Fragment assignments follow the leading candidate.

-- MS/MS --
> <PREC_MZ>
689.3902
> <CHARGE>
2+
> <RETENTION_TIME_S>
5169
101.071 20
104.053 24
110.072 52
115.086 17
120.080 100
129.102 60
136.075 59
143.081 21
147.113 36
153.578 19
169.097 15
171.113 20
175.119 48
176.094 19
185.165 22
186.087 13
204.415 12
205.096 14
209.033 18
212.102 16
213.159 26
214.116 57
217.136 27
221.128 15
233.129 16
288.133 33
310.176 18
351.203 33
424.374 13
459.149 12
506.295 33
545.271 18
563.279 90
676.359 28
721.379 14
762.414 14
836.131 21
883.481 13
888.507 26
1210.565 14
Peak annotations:
ion	m/z
y1	147.11
y3	351.20
y5	563.28
y6	676.36
y8	888.51
b2	205.10
y1-H2O	129.10
y5-H2O	545.27
b3-H2O	288.13
immonium F	120.08
Best candidate: FGTAIVLLPDGFK
Confidence: 0.99
Next best: none
Calculated monoisotopic mass: 1376.7704 Da
Precursor mass error: -3.3 ppm
Matched intensity: 39%
Bond coverage: 6 of 12
Measured neutral mass: 1376.766 Da
Order not fixed by the main ion series: F1-G2, T3-I5, V6-L7, P9-D10, G11-F12

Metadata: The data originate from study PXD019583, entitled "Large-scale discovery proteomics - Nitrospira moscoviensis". Species: Nitrospira moscoviensis. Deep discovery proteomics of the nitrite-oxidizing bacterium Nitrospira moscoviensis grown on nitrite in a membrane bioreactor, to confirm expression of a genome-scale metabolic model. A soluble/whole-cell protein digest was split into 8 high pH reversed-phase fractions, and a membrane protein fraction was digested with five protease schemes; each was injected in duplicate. Recorded for this sample: run type: fraction series; strain: M-1; genome: NZ_CP011801.1; material: cells; medium: NOB mineral salts medium with nitrite; setting: membrane bioreactor, steady state; extract: soluble protein fraction, high pH reversed-phase fractionated; fraction: high pH fraction 8. Protease for the digest: trypsin. Data acquired on Q Exactive.